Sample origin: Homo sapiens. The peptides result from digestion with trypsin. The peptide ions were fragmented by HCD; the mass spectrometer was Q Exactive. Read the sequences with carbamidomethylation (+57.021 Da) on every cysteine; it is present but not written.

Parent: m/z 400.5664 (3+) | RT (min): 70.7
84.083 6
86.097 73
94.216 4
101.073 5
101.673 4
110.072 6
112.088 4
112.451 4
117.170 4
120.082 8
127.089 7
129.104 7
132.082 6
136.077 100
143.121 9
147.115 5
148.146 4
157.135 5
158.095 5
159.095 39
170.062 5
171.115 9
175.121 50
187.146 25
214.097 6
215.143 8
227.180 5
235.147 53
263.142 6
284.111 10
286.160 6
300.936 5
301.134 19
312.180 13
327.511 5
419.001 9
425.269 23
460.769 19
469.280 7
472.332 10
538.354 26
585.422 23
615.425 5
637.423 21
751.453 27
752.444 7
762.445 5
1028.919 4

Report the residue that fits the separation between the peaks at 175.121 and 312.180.
The separation is 137.059, consistent with histidine (H) at residue mass 137.059.

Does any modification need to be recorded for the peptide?
No.

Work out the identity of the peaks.
136.077 is Imm-Y; 86.097 is Imm-L/I; 235.147 is a_2+; 175.121 is y_1+; 159.095 is Imm-W; 751.453 is y_6+; 538.354 is y_4+; 425.269 is y_3+; 637.423 is y_5+; 301.134 is int. WN; 460.769 is y_7-NH3++; 312.180 is y_2+; 469.280 is y_7++; 110.072 is Imm-H; 286.160 is int. VW; 263.142 is b_2+; 227.180 is int. LL; 158.095 is y_1-NH3+; 112.088 is Imm-R-NH3

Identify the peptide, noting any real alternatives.
YVWNVLLHR, 99%